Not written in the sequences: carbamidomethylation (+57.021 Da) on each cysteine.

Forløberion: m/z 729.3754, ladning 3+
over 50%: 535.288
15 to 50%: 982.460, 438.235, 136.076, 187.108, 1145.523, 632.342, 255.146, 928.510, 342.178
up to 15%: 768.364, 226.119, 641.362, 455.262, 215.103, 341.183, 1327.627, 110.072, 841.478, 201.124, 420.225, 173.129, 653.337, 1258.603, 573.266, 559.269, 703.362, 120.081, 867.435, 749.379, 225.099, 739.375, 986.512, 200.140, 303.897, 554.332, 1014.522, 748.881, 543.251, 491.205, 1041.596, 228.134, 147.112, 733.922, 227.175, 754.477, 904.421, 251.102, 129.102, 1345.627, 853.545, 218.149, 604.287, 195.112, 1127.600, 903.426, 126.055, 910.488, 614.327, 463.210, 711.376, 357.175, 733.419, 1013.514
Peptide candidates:
* DVDGRPVQDYLSLSSVLSHV [confident]
Mods: none
Share of listed intensity explained: 49%
Protein match: Dehydrogenase/reductase SDR family member 1 (DHRS1, Q96LJ7)
Species: Homo sapiens
Precursor neutral mass: 2185.104 Da
Fragment ions:
- b9+, 982.460
- Imm-Y, 136.076
- a2+, 187.108
- b10+, 1145.523
- y2+, 255.146
- y9+, 928.510
- y3+, 342.178
- y6+, 641.362
- y4+, 455.262
- b2+, 215.103
- b12-H2O+, 1327.627
- Imm-H, 110.072
- y8+, 841.478
- internal LS, 201.124
- internal LS-CO, 173.129
- b11+, 1258.603
- b10++, 573.266
- b8+, 867.435
- internal SH, 225.099
- b7+, 739.375
- y18++, 986.512
- y5+, 554.332
- b5+, 543.251
- y10+, 1041.596
- y4++, 228.134
- a7+, 711.376

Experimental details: This sample is of Homo sapiens origin. Recorded for this sample: material: stimulated saliva; extract: LysC and trypsin digest; method: nano-LC C18 reversed phase, Q Exactive HF, top12 DDA HCD. Fragmentation method: HCD.